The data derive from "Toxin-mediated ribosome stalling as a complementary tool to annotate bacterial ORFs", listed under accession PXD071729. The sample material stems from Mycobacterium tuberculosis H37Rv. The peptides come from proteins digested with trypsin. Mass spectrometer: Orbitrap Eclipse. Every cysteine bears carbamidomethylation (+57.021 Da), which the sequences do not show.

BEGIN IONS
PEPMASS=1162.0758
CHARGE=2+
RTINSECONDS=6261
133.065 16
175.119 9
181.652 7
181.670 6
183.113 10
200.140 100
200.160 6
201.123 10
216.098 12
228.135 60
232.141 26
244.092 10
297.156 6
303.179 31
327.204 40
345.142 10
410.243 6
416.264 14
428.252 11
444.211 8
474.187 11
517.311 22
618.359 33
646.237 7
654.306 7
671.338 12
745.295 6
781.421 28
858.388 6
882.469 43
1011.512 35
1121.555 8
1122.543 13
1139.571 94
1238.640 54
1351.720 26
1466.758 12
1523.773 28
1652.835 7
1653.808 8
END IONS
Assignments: 175.119 -> y1 +R | 232.141 -> y2 +G | 303.179 -> y3 +A | 416.264 -> y4 +L | 517.311 -> y5 +T | 618.359 -> y6 +T | 781.421 -> y7 +Y | 882.469 -> y8 +T | 1011.512 -> y9 +E | 1139.571 -> y10 +Q | 1238.640 -> y11 +V | 1351.720 -> y12 +L | 1466.758 -> y13 +D | 1523.773 -> y14 +G | 228.135 -> b2 +NI | 327.204 -> b3 +V | 428.252 -> b4 +T | 671.338 -> b6 +NE | 1121.555 -> y10-H2O | 1122.543 -> y10-NH3 | 410.243 -> b4-H2O | 654.306 -> b6-NH3 | 200.140 -> a2 | 183.113 -> internal-VT-H2O | 201.123 -> internal-VT | 216.098 -> internal-TN | 244.092 -> internal-NE | 345.142 -> internal-TNE | 444.211 -> internal-VTNE | 474.187 -> internal-TNEE
Best candidate: NIVTNEEGDLVQETYTTLAGR - 99%
Monoisotopic mass: 2322.1339 Da; Error: +1.3 ppm; Share of listed intensity explained: 91%; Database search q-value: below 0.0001; Organism: Mycobacterium tuberculosis